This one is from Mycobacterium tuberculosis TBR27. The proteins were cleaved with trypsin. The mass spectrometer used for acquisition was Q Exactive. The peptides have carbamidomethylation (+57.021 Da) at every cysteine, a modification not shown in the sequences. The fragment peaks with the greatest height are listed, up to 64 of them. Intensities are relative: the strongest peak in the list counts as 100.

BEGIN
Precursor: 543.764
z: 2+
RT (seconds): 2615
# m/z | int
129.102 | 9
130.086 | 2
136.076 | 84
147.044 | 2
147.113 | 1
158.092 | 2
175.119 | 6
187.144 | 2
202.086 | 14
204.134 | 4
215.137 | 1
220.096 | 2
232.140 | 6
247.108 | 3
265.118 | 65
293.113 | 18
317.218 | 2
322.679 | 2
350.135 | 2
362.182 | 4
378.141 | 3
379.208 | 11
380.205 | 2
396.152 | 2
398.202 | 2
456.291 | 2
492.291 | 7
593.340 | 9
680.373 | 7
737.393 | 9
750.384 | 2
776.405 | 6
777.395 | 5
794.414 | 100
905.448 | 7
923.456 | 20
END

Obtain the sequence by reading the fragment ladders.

The neutral mass is 1085.513 Da for the 2+ precursor at m/z 543.764.

The y series is read from the C-terminus and starts from water plus a proton (19.018):
y1 175.119: +156.101 = R
y2 232.140: +57.021 = G
y3 379.208: +147.068 = F
y4 492.291: +113.083 = L/I
y5 593.340: +101.049 = T
y6 680.373: +87.033 = S
y7 737.393: +57.020 = G
y8 794.414: +57.021 = G
y9 923.456: +129.042 = E
Step from the last y ion to MH+: 163.06 = Y

For the b series, read from the N-terminus and start from a proton (1.007):
b2 293.113: +292.106 = maybe E + Y; order not shown
b3 350.135: +57.022 = G

The peptide matched here is YEGGSTLFGR; its mass is calculated as 1085.514 Da. The masses do not tell L from I, so that choice is not read from the ladders.

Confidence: 0.99
Peaks accounted for: y1+ 175.119, y2+ 232.140, y3+ 379.208, y4+ 492.291, y5+ 593.340, y6+ 680.373, y7+ 737.393, y8+ 794.414, y9+ 923.456, b2+ 293.113, b3+ 350.135, y1-NH3+ 158.092, y3-NH3+ 362.182, y8-H2O+ 776.405, y8-NH3+ 777.395, y9-H2O+ 905.448, a2+ 265.118, internal TL-CO 187.144, internal GGS 202.086, internal TL 215.137, imm. Y 136.076, y3+ 13C 380.205